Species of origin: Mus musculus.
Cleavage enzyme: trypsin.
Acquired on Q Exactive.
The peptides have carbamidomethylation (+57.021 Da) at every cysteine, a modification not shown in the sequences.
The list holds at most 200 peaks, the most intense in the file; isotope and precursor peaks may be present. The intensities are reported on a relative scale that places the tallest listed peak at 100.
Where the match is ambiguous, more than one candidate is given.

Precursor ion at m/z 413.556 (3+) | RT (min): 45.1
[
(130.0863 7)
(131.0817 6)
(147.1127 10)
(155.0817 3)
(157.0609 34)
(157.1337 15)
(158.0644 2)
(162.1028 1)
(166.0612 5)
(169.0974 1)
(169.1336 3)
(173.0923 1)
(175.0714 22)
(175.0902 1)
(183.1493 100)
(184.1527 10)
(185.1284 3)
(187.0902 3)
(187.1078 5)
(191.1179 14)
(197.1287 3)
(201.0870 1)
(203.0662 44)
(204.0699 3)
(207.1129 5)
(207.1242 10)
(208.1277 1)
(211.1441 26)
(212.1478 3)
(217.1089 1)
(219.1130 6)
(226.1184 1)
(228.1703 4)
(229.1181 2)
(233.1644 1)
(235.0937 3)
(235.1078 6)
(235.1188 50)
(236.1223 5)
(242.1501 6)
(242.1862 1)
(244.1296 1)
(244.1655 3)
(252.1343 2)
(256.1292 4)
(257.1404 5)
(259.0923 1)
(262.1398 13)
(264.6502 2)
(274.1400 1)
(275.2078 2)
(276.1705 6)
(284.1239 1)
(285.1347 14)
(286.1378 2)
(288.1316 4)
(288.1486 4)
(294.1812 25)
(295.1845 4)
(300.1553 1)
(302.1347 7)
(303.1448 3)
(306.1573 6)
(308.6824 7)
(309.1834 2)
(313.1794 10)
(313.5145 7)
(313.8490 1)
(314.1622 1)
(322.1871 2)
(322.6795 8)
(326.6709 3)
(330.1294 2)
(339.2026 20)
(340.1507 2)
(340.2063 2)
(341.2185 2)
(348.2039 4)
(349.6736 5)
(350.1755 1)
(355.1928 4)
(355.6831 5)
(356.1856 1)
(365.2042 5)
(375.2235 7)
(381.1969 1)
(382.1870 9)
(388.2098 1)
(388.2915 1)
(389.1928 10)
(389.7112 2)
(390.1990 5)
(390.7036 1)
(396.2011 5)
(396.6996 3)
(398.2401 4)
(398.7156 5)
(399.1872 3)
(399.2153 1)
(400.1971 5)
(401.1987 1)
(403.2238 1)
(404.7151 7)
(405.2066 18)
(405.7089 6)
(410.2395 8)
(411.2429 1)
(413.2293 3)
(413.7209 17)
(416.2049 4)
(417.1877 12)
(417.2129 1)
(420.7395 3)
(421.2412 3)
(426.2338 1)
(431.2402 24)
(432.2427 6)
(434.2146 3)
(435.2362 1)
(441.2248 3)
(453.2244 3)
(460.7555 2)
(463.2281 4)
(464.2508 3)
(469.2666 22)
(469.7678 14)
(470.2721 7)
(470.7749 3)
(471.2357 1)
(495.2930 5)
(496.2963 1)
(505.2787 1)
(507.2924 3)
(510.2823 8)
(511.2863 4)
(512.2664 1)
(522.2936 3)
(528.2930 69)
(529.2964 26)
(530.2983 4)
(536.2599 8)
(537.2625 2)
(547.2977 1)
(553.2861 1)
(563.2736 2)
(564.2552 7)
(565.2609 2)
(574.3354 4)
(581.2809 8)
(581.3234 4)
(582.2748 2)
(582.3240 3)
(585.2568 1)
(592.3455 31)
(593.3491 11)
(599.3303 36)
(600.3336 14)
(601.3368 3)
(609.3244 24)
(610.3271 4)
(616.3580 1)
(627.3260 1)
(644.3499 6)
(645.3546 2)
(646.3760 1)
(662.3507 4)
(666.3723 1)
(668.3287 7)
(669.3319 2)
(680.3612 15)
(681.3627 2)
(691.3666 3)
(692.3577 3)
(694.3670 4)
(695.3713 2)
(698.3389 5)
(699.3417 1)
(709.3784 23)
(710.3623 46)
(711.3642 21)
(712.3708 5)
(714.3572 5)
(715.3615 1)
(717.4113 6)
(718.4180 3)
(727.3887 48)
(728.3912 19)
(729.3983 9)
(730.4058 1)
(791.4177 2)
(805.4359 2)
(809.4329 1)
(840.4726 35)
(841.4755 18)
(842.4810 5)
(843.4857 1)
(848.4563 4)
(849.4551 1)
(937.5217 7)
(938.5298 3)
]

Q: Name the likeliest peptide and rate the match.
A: SDVPIQAPHFK
Confidence: 0.99

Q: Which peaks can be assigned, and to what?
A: {"147.1127": "y(1)+", "294.1812": "y(2)+", "431.2402": "y(3)+", "528.2930": "y(4)+", "264.6502": "y(4)++", "599.3303": "y(5)+", "727.3887": "y(6)+", "840.4726": "y(7)+", "420.7395": "y(7)++", "937.5217": "y(8)+", "469.2666": "y(8)++", "313.1794": "y(8)+++", "203.0662": "b(2)+", "302.1347": "b(3)+", "399.1872": "b(4)+", "512.2664": "b(5)+", "130.0863": "y(1)-NH3+", "276.1705": "y(2)-H2O+", "413.2293": "y(3)-H2O+", "710.3623": "y(6)-NH3+", "355.6831": "y(6)-NH3++", "460.7555": "y(8)-NH3++", "510.2823": "y(9)-NH3++", "284.1239": "b(3)-H2O+", "175.0714": "a(2)+", "274.1400": "a(3)+", "306.1573": "APH internal", "339.2026": "PIQ internal", "382.1870": "PHF internal", "410.2395": "PIQA internal", "434.2146": "QAPH internal", "453.2244": "APHF internal", "507.2924": "PIQAP internal", "644.3499": "PIQAPH internal", "204.0699": "b(2)+ isotope", "295.1845": "y(2)+ isotope", "313.5145": "y(8)+++ isotope", "313.8490": "y(8)+++ 2nd isotope", "340.2063": "PIQ internal isotope", "356.1856": "y(6)-NH3++ isotope", "411.2429": "PIQA internal isotope", "421.2412": "y(7)++ isotope", "432.2427": "y(3)+ isotope", "469.7678": "y(8)++ isotope", "470.2721": "y(8)++ 2nd isotope", "470.7749": "y(8)++ 3rd isotope", "529.2964": "y(4)+ isotope", "530.2983": "y(4)+ 2nd isotope", "600.3336": "y(5)+ isotope", "601.3368": "y(5)+ 2nd isotope", "645.3546": "PIQAPH internal isotope", "711.3642": "y(6)-NH3+ isotope", "712.3708": "y(6)-NH3+ 2nd isotope", "728.3912": "y(6)+ isotope", "729.3983": "y(6)+ 2nd isotope", "730.4058": "y(6)+ 3rd isotope", "841.4755": "y(7)+ isotope", "842.4810": "y(7)+ 2nd isotope", "843.4857": "y(7)+ 3rd isotope", "938.5298": "y(8)+ isotope"}
Likely co-fragmented peptide: ALDPLHPPGPPK/3 at m/z 413.57, with b(2)+ 185.1284, y(2)+ 244.1655, b(3)+ 300.1553, y(3)+ 341.2185, y(4)+ 398.2401, y(5)+ 495.2930, y(6)+ 592.3455